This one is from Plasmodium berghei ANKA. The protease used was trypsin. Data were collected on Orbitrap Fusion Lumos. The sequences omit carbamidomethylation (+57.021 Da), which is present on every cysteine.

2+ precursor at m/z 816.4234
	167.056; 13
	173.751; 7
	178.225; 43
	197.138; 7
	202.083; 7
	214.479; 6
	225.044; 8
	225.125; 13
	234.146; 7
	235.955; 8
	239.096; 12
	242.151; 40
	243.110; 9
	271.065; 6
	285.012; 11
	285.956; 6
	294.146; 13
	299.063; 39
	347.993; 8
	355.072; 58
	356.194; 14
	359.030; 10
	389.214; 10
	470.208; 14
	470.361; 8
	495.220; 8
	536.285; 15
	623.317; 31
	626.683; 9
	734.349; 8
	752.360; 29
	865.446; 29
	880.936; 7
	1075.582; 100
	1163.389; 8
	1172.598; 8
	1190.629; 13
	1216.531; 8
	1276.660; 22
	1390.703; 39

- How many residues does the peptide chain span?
  Its length is 15 residues.

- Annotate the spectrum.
  m/z 202.083: internal-NS
m/z 225.125: b2-NH3
m/z 242.151: b2
m/z 243.110: internal-QN
m/z 356.194: b3
m/z 389.214: y4
m/z 536.285: y5
m/z 623.317: y6
m/z 734.349: y7-H2O
m/z 752.360: y7
m/z 865.446: y8
m/z 1075.582: y10
m/z 1172.598: y11-NH3
m/z 1276.660: y12
m/z 1390.703: y13

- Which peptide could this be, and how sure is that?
  1. IQNSNPLLESFGNAK - almost certain

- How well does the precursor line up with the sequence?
  The theoretical value, m/z 816.4230, yields a relative error of +0.5 ppm.

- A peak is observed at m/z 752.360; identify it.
  It is y7 at m/z 752.360: the last 7 residues (ESFGNAK), charge 1+.

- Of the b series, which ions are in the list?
  b2 and b3.

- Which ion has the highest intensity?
  The peak at m/z 1075.582 is y10: the last 10 residues (PLLESFGNAK), charge 1+.